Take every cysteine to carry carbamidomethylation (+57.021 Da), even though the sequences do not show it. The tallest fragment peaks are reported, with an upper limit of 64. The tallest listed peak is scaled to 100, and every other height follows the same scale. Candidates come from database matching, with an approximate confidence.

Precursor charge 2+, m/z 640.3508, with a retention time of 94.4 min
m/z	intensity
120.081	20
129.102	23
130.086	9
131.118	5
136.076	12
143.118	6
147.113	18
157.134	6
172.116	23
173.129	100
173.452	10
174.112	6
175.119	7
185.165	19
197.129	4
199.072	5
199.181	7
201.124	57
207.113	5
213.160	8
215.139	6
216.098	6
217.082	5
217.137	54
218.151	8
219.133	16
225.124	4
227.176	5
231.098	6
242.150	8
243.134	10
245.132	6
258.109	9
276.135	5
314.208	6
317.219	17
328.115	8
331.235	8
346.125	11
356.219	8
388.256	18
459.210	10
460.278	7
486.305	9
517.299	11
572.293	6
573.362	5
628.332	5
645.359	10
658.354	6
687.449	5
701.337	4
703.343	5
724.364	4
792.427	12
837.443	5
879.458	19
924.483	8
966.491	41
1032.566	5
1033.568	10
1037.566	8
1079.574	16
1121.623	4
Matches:
- SLLSSFQEAGIK	0.99
Calculated mass: 1278.6820 Da
Precursor error: +4.0 ppm
Matched intensity: 53%
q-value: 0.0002
Protein match: ATP--cob(I)alamin adenosyltransferase (HMPREF0397_1337, D5RDQ2)
Protein positions: 425-436
Taxon: Fusobacterium nucleatum
Residues the ladder does not order: S1-L2, G10-I11
Peak annotations:
120.081  immonium F
129.102  y1-H2O
130.086  y1-NH3
147.113  y1
173.129  a2
199.181  int. LL-CO
201.124  b2
227.176  int. LL
242.150  int. AGI
258.109  int. QE
276.135  int. FQ
314.208  b3
317.219  y3
388.256  y4
517.299  y5
628.332  y6-NH3
645.359  y6
792.427  y7
879.458  y8
966.491  y9
1079.574  y10

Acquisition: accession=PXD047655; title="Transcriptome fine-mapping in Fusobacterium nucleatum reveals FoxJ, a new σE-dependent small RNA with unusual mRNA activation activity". Biological source: Fusobacterium nucleatum subsp. nucleatum ATCC 23726. Recorded for this sample: strain: ATCC 23726; material: cells; genome: NZ_CP028109.1. The protein sample was treated with trypsin for digestion. Mass spectrometer: Orbitrap Fusion. Fragmentation method: HCD.